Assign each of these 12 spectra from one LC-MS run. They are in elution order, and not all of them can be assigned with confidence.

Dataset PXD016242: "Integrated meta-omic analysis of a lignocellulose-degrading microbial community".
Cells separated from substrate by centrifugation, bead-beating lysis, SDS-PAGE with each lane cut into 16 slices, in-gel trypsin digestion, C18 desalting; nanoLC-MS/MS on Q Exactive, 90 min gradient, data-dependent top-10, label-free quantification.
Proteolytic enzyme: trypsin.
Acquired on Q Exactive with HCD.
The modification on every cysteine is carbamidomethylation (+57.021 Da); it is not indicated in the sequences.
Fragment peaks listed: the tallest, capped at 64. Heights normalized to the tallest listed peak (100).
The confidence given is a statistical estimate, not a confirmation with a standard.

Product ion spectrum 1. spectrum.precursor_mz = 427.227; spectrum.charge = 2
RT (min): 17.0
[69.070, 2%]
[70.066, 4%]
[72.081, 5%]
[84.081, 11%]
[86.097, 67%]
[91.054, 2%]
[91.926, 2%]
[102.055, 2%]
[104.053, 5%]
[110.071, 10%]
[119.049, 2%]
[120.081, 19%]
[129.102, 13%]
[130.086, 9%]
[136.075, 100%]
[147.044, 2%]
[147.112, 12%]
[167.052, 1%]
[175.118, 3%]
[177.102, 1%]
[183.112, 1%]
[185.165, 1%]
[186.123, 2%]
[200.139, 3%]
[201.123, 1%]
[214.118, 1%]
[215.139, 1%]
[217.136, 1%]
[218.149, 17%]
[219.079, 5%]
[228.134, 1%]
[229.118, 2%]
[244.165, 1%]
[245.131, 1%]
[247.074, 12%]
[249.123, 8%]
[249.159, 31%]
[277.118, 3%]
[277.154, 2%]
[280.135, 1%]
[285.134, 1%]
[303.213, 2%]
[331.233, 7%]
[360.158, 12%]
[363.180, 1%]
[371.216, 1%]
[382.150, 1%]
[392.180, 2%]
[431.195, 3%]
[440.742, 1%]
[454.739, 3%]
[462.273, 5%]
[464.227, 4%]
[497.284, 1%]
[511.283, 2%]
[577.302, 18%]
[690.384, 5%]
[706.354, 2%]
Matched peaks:
147.112 → y1
218.149 → y2
331.233 → y3
462.273 → y4
577.302 → y5
690.384 → y6
277.154 → b2
392.180 → b3
129.102 → y1-H2O
130.086 → y1-NH3
200.139 → y2-H2O
201.123 → y2-NH3
249.159 → a2
217.136 → int ML-CO
219.079 → int DM-CO
229.118 → int ID
245.131 → int ML
247.074 → int DM
360.158 → int IDM
431.195 → int DMLA
84.081 → immonium K-NH3
86.097 → immonium L/I
104.053 → immonium M
136.075 → immonium Y
Plausible peptides:
- YIDMLAK (prob. 99%)
Mods: none; Chemical formula: C39H64N8O11S

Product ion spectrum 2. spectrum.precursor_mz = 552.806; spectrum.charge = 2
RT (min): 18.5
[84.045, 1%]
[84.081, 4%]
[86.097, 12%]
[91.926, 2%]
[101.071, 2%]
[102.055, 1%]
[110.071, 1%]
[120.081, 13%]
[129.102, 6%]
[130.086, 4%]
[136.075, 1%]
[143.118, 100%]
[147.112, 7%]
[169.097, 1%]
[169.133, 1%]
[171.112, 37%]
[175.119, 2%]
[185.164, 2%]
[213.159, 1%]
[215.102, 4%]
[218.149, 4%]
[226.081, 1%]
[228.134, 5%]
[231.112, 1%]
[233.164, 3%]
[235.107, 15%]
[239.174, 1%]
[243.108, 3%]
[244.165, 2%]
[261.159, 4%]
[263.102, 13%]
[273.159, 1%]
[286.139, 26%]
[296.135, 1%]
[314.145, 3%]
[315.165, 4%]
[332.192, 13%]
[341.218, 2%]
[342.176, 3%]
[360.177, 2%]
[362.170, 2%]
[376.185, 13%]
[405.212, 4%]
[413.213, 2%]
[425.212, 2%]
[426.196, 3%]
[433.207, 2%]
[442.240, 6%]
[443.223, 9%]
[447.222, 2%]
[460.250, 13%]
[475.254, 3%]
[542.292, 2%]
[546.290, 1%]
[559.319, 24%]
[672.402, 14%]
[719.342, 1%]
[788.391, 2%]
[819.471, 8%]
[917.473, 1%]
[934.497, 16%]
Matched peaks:
147.112 → y1
218.149 → y2
332.192 → y3
460.250 → y4
559.319 → y5
672.402 → y6
819.471 → y7
934.497 → y8
171.112 → b2
286.139 → b3
433.207 → b4
546.290 → b5
129.102 → y1-H2O
130.086 → y1-NH3
315.165 → y3-NH3
442.240 → y4-H2O
443.223 → y4-NH3
542.292 → y5-NH3
917.473 → y8-NH3
143.118 → a2
405.212 → a4
185.164 → int LV-CO
213.159 → int LV
215.102 → int VD
228.134 → int VQ
233.164 → int FL-CO
235.107 → int DF-CO
243.108 → int QN
261.159 → int FL
263.102 → int DF
314.145 → int QNA
341.218 → int LVQ
342.176 → int VQN
362.170 → int VDF
376.185 → int DFL
413.213 → int VQNA
475.254 → int VDFL
84.045 → immonium Q-NH3
84.081 → immonium K-NH3
86.097 → immonium L/I
101.071 → immonium Q
120.081 → immonium F
Plausible peptides:
- AVDFLVQNAK (prob. 99%)
Mods: none; Chemical formula: C50H81N13O15; Protein: Trigger factor (tig, A3DJ09)

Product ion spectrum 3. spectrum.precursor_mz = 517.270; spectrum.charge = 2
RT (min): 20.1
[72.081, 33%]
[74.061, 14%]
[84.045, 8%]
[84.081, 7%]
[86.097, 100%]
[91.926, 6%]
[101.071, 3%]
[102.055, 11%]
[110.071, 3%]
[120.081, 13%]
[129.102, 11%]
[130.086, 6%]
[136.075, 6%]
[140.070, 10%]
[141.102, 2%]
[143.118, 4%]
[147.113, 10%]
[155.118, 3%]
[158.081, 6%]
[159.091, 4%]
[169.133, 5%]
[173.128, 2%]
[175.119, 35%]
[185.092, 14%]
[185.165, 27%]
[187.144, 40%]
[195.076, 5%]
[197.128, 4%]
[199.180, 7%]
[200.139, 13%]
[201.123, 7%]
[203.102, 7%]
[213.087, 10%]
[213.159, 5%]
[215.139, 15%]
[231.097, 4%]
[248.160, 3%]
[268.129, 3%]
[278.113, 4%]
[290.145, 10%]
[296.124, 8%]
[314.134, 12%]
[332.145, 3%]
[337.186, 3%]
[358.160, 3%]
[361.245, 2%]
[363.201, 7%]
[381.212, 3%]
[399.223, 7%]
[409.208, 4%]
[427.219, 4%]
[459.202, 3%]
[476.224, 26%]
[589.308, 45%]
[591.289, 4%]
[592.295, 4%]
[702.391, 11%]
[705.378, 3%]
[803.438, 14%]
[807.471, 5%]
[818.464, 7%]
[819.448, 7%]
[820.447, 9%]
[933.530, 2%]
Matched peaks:
175.119 → y1
290.145 → y2
476.224 → y3
589.308 → y4
702.391 → y5
803.438 → y6
231.097 → b2
332.145 → b3
459.202 → y3-NH3
213.087 → b2-H2O
314.134 → b3-H2O
427.219 → b4-H2O
102.055 → a1
203.102 → a2
187.144 → int TI-CO
197.128 → int TI-H2O
215.139 → int TI
74.061 → immonium T
84.045 → immonium E-H2O
86.097 → immonium L/I
159.091 → immonium W
Plausible peptides:
- ETTILWDR (prob. 99%)
Mods: none; Chemical formula: C46H72N12O15; Protein: Glycerol kinase (glpK, B5Y790)

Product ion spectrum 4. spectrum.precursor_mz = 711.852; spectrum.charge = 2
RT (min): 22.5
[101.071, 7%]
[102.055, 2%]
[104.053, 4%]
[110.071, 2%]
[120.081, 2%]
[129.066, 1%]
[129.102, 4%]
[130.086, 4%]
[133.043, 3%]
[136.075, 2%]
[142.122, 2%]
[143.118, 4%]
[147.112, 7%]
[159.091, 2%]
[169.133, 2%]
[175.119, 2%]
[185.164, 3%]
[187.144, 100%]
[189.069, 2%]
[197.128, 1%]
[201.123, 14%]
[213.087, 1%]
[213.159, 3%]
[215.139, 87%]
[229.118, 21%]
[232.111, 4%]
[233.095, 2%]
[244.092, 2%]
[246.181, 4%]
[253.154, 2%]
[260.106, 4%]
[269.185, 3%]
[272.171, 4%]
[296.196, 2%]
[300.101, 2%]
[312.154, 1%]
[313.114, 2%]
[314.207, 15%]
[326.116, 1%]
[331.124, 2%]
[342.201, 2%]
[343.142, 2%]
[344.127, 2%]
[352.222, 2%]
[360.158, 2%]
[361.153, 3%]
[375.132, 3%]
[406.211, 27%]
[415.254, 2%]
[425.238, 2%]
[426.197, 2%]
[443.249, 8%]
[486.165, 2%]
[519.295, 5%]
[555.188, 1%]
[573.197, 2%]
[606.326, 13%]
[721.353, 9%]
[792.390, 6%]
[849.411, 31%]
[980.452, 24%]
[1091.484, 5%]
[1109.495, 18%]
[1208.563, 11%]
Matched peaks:
147.112 → y1
246.181 → y2
406.211 → y3
519.295 → y4
606.326 → y5
721.353 → y6
792.390 → y7
849.411 → y8
980.452 → y9
1109.495 → y10
1208.563 → y11
215.139 → b2
314.207 → b3
443.249 → b4
129.102 → y1-H2O
130.086 → y1-NH3
1091.484 → y10-H2O
197.128 → b2-H2O
296.196 → b3-H2O
425.238 → b4-H2O
187.144 → a2
415.254 → a4
101.071 → int GA-CO
129.066 → int GA
185.164 → int LV-CO
189.069 → int MG
201.123 → int SI
213.159 → int LV
229.118 → int VE
232.111 → int CV-CO
244.092 → int GAD
260.106 → int CV
331.124 → int GADS
342.201 → int LVE
343.142 → int SIC-H2O
360.158 → int VEM
361.153 → int SIC
375.132 → int MGAD
102.055 → immonium E
104.053 → immonium M
133.043 → immonium C(cam)
Plausible peptides:
- TLVEMGADSICVK (prob. 99%)
Mods: only the fixed ones; Chemical formula: C59H103N15O21S2; Protein: Conserved carboxylase region (Cthe_0701, A3DDA7)

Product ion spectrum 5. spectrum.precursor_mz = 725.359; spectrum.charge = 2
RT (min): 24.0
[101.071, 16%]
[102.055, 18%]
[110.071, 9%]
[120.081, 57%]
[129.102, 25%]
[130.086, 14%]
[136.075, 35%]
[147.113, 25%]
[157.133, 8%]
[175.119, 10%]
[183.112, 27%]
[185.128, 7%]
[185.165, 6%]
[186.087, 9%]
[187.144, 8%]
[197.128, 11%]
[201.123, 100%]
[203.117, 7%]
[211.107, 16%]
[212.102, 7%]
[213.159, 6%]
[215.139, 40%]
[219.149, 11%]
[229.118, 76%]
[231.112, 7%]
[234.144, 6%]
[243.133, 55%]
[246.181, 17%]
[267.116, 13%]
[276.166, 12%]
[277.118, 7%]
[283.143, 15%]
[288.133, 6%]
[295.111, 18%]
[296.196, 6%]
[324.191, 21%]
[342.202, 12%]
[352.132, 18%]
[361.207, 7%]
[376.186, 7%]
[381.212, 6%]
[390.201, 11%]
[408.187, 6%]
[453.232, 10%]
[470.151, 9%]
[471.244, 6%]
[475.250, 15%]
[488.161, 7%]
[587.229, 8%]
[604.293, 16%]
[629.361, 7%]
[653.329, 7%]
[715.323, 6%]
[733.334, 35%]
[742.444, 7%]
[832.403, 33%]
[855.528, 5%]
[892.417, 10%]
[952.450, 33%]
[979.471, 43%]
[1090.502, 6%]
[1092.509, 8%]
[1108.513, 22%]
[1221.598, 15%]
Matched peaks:
147.113 → y1
246.181 → y2
361.207 → y3
475.250 → y4
604.293 → y5
733.334 → y6
832.403 → y7
979.471 → y8
1108.513 → y9
1221.598 → y10
229.118 → b2
342.202 → b3
471.244 → b4
129.102 → y1-H2O
130.086 → y1-NH3
715.323 → y6-H2O
1090.502 → y9-H2O
211.107 → b2-H2O
324.191 → b3-H2O
453.232 → b4-H2O
102.055 → a1
201.123 → a2
185.165 → int VL-CO
213.159 → int VL
215.139 → int LE-CO
243.133 → int LE
277.118 → int EF
376.186 → int EFV
390.201 → int LEF
488.161 → int EEND
120.081 → immonium F
Plausible peptides:
- EVLEFVEENDVK (prob. 99%)
Mods: none; Chemical formula: C64H100N14O24; Protein: Glutamine synthetase (Cthe_0202, A3DBW4)

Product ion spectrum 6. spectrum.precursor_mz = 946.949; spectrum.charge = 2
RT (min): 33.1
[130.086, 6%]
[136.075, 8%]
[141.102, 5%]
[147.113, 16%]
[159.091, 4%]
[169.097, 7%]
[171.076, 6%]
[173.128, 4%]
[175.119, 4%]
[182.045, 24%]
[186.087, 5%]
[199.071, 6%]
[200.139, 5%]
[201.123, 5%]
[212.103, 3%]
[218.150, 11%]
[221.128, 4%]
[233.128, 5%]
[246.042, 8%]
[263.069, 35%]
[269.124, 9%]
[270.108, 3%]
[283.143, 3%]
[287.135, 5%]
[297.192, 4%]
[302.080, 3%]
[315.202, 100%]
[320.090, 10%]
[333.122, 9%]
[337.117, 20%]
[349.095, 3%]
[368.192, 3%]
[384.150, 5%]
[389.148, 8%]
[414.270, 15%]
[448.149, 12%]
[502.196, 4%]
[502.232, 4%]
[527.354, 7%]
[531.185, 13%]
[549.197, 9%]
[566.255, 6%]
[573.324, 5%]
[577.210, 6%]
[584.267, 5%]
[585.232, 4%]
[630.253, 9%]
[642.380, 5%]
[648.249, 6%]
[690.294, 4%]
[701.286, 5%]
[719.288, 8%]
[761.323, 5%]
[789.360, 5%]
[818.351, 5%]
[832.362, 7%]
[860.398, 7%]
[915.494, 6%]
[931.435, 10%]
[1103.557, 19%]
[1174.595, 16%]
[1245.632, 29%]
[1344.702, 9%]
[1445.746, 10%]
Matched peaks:
147.113 → y1
218.150 → y2
315.202 → y3
414.270 → y4
527.354 → y5
642.380 → y6
915.494 → y8
1103.557 → y10
1174.595 → y11
1245.632 → y12
1344.702 → y13
1445.746 → y14
263.069 → b2
320.090 → b3
448.149 → b4
549.197 → b5
130.086 → y1-NH3
200.139 → y2-H2O
201.123 → y2-NH3
297.192 → y3-H2O
199.071 → b2-CH4SO
302.080 → b3-H2O
384.150 → b4-CH4SO
531.185 → b5-H2O
584.267 → b6-CH4SO
630.253 → b6-H2O
701.286 → b7-H2O
141.102 → int PA-CO
169.097 → int PA
186.087 → int GQ
269.124 → int GQT-H2O
287.135 → int GQT
333.122 → int M(ox)GQ
389.148 → int CID
502.232 → int CIDL
Plausible peptides:
- DM(ox)GQTVAAGMCIDLVPAK (prob. 99%)
Mods: oxidation on M2; Chemical formula: C78H133N21O27S3; Protein: Elongation factor 1-alpha (tuf, O27132)

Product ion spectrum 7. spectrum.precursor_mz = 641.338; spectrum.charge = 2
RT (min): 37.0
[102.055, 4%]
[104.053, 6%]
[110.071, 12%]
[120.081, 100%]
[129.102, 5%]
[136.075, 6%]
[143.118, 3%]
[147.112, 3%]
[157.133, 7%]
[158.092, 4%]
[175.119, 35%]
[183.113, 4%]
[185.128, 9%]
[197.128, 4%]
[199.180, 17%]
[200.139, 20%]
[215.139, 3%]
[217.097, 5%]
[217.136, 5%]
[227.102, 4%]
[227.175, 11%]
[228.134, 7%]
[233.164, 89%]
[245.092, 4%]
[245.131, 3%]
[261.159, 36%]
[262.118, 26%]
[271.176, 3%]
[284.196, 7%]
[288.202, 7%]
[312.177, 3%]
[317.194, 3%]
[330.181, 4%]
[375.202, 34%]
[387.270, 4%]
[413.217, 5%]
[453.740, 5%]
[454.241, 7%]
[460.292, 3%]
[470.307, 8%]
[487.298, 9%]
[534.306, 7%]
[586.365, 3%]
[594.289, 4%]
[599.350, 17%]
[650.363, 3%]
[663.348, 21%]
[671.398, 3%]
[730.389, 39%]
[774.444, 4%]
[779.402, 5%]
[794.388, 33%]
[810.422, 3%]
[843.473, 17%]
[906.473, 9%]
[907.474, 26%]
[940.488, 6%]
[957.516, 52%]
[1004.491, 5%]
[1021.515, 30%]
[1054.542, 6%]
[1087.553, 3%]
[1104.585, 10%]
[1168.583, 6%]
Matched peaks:
175.119 → y1
288.202 → y2
387.270 → y3
534.306 → y4
663.348 → y5
794.388 → y6
907.474 → y7
454.241 → y7(2+)
1021.515 → y8
1168.583 → y9
261.159 → b2
375.202 → b3
158.092 → y1-NH3
271.176 → y2-NH3
470.307 → y4-CH4SO
599.350 → y5-CH4SO
730.389 → y6-CH4SO
843.473 → y7-CH4SO
957.516 → y8-CH4SO
1004.491 → y8-NH3
1104.585 → y9-CH4SO
233.164 → a2
200.139 → int NL-CO
217.136 → int LM-CO
228.134 → int NL
245.131 → int LM
262.118 → int FN
102.055 → immonium E
104.053 → immonium M
120.081 → immonium F
Plausible peptides:
- IFNLMEM(ox)VIR (prob. 99%)
Mods: oxidation on M7; Chemical formula: C57H96N14O15S2; Protein: F420-non-reducing hydrogenase subunit A (mvhA, Q50783)

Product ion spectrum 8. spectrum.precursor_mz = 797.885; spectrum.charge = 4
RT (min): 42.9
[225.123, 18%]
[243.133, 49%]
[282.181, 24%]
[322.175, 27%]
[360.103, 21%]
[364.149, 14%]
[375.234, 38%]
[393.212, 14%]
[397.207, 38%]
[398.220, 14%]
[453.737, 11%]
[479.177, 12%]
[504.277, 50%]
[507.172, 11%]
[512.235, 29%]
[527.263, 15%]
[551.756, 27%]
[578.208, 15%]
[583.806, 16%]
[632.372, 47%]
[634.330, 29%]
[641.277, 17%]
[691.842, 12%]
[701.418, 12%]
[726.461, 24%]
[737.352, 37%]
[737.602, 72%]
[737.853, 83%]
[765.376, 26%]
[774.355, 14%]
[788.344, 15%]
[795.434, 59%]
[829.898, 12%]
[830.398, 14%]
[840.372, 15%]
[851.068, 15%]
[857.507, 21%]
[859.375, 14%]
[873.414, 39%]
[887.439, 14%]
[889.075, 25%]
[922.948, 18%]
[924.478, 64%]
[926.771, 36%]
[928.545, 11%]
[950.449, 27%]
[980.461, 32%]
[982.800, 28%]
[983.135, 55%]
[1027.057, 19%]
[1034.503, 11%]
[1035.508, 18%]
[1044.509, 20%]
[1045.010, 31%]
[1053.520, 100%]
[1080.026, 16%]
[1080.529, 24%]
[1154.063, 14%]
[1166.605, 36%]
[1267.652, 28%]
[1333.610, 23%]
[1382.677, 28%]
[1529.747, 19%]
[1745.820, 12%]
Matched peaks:
375.234 → y3
504.277 → y4
632.372 → y5
795.434 → y6
398.220 → y6(2+)
924.478 → y7
1053.520 → y8
527.263 → y8(2+)
1166.605 → y9
583.806 → y9(2+)
1267.652 → y10
634.330 → y10(2+)
1382.677 → y11
691.842 → y11(2+)
1529.747 → y12
765.376 → y12(2+)
829.898 → y13(2+)
1745.820 → y14
873.414 → y14(2+)
922.948 → y15(2+)
980.461 → y16(2+)
1044.509 → y17(2+)
1080.026 → y18(2+)
889.075 → y22(3+)
926.771 → y23(3+)
950.449 → y24(3+)
982.800 → y25(3+)
737.352 → y25(4+)
243.133 → b2
453.737 → y7-H2O(2+)
1035.508 → y8-H2O
225.123 → b2-H2O
322.175 → b3-H2O
393.212 → b4-H2O
282.181 → int LPA
360.103 → int DDE
364.149 → int SEF
397.207 → int PAID
479.177 → int SEFD
507.172 → int DDEF
512.235 → int PAIDD
641.277 → int PAIDDE
737.602 → y25(4+) iso1
737.853 → y25(4+) iso2
830.398 → y13(2+) iso1
983.135 → y25(3+) iso1
1045.010 → y17(2+) iso1
1080.529 → y18(2+) iso1
Plausible peptides:
- ELPAIDDEFAKDVSEFDTLEEYKESIR (prob. 99%)
Mods: none; Chemical formula: C141H214N32O52; Protein: Trigger factor (tig, A3DJ09)

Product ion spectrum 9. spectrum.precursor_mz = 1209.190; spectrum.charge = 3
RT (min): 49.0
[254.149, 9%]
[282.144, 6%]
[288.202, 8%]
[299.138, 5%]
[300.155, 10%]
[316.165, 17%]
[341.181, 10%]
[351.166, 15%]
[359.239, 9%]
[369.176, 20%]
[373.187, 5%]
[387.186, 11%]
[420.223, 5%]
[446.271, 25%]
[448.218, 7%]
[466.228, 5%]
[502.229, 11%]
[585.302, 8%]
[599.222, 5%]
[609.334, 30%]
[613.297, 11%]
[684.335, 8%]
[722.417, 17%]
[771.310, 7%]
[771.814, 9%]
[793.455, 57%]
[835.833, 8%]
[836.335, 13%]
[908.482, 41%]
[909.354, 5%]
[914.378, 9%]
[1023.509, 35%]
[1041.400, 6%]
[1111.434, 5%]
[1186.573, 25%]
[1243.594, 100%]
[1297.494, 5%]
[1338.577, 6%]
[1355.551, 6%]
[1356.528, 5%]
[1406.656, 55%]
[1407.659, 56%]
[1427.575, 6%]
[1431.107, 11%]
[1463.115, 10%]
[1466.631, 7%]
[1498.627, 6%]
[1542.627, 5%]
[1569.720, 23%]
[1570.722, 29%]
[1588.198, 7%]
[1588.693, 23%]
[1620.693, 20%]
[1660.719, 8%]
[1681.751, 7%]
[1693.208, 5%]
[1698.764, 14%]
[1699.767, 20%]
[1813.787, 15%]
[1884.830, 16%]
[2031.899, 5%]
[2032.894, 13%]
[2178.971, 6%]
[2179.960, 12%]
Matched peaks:
288.202 → y2
359.239 → y3
446.271 → y4
609.334 → y5
722.417 → y6
793.455 → y7
908.482 → y8
1023.509 → y9
1186.573 → y10
1243.594 → y11
1406.656 → y12
1569.720 → y13
1698.764 → y14
1813.787 → y15
1884.830 → y16
2031.899 → y17
2178.971 → y18
300.155 → b3
387.186 → b4
282.144 → b3-H2O
369.176 → b4-H2O
466.228 → b5-H2O
613.297 → b6-H2O
684.335 → b7-H2O
316.165 → int PFA
373.187 → int PFAG
502.229 → int PFAGE
1407.659 → y12 iso1
1570.722 → y13 iso1
1699.767 → y14 iso1
2179.960 → y18 iso1
Plausible peptides:
- ELGSPFAGEM(ox)SGHMFFADEYYGYDDALYSALR (prob. 60%)
- ELGSPFAGEMSGHM(ox)FFADEYYGYDDALYSALR (prob. 40%)
Protein: Phosphomannomutase/phosphoglucomutase (PMM /PGM) (COPRO5265_0166, B5Y6Y9)

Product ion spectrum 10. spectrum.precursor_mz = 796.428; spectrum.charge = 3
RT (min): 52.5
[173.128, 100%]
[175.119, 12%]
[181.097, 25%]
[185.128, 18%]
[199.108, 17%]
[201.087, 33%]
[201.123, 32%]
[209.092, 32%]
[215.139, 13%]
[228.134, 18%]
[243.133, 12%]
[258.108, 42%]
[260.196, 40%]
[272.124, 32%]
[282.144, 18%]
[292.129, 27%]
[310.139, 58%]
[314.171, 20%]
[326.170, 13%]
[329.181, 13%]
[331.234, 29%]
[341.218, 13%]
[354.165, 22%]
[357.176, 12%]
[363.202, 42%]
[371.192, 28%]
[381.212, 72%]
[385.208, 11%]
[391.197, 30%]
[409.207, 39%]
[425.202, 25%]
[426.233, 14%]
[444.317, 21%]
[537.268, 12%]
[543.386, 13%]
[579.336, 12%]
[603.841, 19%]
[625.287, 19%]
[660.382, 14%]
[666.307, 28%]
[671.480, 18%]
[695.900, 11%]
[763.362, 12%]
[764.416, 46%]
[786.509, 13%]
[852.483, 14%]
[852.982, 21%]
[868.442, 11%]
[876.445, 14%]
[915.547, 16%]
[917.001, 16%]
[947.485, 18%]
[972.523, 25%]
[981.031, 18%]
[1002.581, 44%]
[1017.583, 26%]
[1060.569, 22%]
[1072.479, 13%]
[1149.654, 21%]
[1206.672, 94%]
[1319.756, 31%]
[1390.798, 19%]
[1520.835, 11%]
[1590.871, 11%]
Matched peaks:
260.196 → y2
331.234 → y3
444.317 → y4
543.386 → y5
671.480 → y6
786.509 → y7
915.547 → y8
1002.581 → y9
1149.654 → y10
1206.672 → y11
603.841 → y11(2+)
1319.756 → y12
660.382 → y12(2+)
1390.798 → y13
695.900 → y13(2+)
1590.871 → y15
852.483 → y16(2+)
917.001 → y17(2+)
981.031 → y18(2+)
868.442 → b8
972.523 → y18-NH3(2+)
209.092 → b2-H2O
310.139 → b3-H2O
409.207 → b4-H2O
537.268 → b5-H2O
666.307 → b6-H2O
199.108 → a2
173.128 → int TV-CO
185.128 → int LA
201.087 → int AE
201.123 → int TV
215.139 → int EL-CO
228.134 → int VQ
243.133 → int EL
258.108 → int QE
272.124 → int AEA
292.129 → int GFS
314.171 → int ELA
329.181 → int TVQ
357.176 → int VQE
371.192 → int QEL
385.208 → int LAEA
426.233 → int PTVQ
852.982 → y16(2+) iso1
Plausible peptides:
- EPTVQELAEALGFSEDKVLALK (prob. 99%)
Mods: none; Chemical formula: C107H175N25O36; Protein: RNA polymerase sigma factor (COPRO5265_0694, B5Y8E5)

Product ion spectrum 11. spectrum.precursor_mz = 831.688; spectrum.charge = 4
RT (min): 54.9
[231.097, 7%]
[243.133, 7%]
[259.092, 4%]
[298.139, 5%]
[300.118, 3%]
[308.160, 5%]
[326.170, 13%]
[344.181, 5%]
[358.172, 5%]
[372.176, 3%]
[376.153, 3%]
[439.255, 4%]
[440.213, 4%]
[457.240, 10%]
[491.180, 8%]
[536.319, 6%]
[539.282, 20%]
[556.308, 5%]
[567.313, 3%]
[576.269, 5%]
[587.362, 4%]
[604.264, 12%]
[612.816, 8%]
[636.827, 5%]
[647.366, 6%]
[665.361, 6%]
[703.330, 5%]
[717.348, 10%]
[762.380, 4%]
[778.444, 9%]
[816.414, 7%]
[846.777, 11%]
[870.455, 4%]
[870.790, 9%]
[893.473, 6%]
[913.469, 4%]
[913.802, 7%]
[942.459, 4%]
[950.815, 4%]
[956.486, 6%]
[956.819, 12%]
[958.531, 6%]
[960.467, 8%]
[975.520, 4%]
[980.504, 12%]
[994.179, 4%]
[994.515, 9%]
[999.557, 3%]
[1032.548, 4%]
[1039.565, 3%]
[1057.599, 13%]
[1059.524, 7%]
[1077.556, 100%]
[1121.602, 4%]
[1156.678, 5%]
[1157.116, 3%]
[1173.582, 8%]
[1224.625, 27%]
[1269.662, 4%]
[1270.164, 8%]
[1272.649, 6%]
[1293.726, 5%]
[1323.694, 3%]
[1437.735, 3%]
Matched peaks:
587.362 → y5
958.531 → y8
1057.599 → y9
1293.726 → y11
647.366 → y11(2+)
975.520 → y17(2+)
1039.565 → y18(2+)
1269.662 → y22(2+)
846.777 → y22(3+)
870.455 → y23(3+)
913.469 → y24(3+)
956.486 → y25(3+)
994.179 → y26(3+)
231.097 → b2
344.181 → b3
326.170 → b3-H2O
439.255 → b4-H2O
298.139 → int EAP
372.176 → int LEE
870.790 → y23(3+) iso1
913.802 → y24(3+) iso1
956.819 → y25(3+) iso1
994.515 → y26(3+) iso1
1270.164 → y22(2+) iso1
Plausible peptides:
- ETLLEEAPEAYKDVDEVVHVVEELGLNRK (prob. 90%)
Mods: none; Chemical formula: C146H235N37O51; Protein: tRNA-splicing ligase RtcB (rtcB, B5Y888)

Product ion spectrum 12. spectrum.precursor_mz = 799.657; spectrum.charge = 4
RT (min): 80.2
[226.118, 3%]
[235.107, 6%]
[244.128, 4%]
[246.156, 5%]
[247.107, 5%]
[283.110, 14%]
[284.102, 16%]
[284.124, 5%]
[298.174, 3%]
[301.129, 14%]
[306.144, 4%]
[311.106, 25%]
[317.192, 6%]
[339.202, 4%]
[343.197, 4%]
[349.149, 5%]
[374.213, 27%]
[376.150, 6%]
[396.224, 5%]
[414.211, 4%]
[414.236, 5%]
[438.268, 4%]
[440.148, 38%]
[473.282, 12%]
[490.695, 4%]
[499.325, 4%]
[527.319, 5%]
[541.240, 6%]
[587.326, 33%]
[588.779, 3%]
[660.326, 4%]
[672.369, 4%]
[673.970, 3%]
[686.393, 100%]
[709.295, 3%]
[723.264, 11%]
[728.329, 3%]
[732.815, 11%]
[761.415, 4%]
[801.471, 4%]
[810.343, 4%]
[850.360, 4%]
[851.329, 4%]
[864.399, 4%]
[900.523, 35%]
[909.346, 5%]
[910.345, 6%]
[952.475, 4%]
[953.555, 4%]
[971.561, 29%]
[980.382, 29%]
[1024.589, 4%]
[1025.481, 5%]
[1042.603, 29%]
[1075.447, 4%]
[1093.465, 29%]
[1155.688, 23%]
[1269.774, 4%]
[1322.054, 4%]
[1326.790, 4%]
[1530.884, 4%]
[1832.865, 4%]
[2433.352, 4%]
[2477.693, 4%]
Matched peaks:
246.156 → y2
317.192 → y3
374.213 → y4
473.282 → y5
587.326 → y6
686.393 → y7
900.523 → y9
971.561 → y10
1042.603 → y11
1155.688 → y12
311.106 → b2
440.148 → b3
723.264 → b6
909.346 → b7
980.382 → b8
1093.465 → b9
953.555 → y10-H2O
1024.589 → y11-H2O
247.107 → b2-CH4SO
376.150 → b3-CH4SO
1075.447 → b9-H2O
283.110 → a2
226.118 → int AAT-H2O
235.107 → int AY
244.128 → int AAT
284.124 → int PAD
301.129 → int WN
306.144 → int AYA
343.197 → int ATGL
349.149 → int NAY
414.211 → int LWN
541.240 → int PADWA
910.345 → b7 iso1
Plausible peptides:
- M(ox)YEPADWALWNAYAATGLLAATIVNVGAAR (prob. 99%)
Mods: oxidation on M1; Chemical formula: C146H219N37O42S; Protein: Methyl-coenzyme M reductase II subunit beta (mrtB, P21111)